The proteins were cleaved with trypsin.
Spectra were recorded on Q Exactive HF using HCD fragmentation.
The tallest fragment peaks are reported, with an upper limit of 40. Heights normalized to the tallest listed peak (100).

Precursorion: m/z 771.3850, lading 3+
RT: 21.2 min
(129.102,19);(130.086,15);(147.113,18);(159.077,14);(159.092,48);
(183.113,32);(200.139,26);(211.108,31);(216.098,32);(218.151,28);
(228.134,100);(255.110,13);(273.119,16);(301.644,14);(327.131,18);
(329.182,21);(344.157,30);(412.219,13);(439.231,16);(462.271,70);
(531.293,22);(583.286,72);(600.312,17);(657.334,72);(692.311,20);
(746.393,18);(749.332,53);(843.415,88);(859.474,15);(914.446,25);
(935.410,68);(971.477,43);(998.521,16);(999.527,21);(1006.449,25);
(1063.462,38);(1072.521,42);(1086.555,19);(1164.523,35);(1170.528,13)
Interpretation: GHVPGAINIPWSTTANEDGTFK
Probability: 60%
Neutral mass: 2311.133 Da
Labelled peaks: y1-H2O (129.102); y1-NH3 (130.086); y1 (147.113); immonium W (159.092); b13-NH3++ (657.334); b8 (746.393); b9 (859.474); y11 (1170.528)